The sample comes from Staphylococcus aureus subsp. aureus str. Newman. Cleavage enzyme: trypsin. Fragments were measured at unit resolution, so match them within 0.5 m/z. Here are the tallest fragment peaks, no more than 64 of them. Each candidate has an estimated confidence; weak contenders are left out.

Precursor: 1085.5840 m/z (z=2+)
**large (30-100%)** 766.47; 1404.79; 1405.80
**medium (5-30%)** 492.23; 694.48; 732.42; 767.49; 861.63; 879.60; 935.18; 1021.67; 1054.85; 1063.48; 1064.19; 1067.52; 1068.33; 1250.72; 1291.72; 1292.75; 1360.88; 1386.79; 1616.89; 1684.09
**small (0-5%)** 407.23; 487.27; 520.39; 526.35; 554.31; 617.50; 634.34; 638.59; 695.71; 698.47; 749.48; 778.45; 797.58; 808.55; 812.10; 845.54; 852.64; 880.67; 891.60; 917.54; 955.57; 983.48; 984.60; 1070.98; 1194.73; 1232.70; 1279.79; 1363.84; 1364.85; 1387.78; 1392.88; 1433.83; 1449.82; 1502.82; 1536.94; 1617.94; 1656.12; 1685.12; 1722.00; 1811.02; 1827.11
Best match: [Carbamidomethyl]-RLNLPDLPTTTIGSFPQSR, probability 0.70
Observed mass: 2169.153 Da
Matched peaks:
- y(4), 487.27
- y(7), 778.45
- y(8), 891.60
- y(11), 1194.73
- y(12), 1291.72
- y(13), 1404.79
- y(15), 1616.89
- b(4), 554.31
- b(6), 766.47
- b(7), 879.60
- b(11), 1279.79
- b(12), 1392.88
- b(13), 1449.82
- b(14), 1536.94
- b(15), 1684.09
- y(13)-H2O, 1386.79
- y(14)-NH3, 1502.82
- b(6)-NH3, 749.48
- b(7)-H2O, 861.63
- a(4), 526.35
- a(12), 1364.85
- b(6) 13C, 767.49
- b(7) 13C, 880.67
- y(12) 13C, 1292.75
- y(13) 13C, 1405.80
- y(15) 13C, 1617.94
- b(15) 13C, 1685.12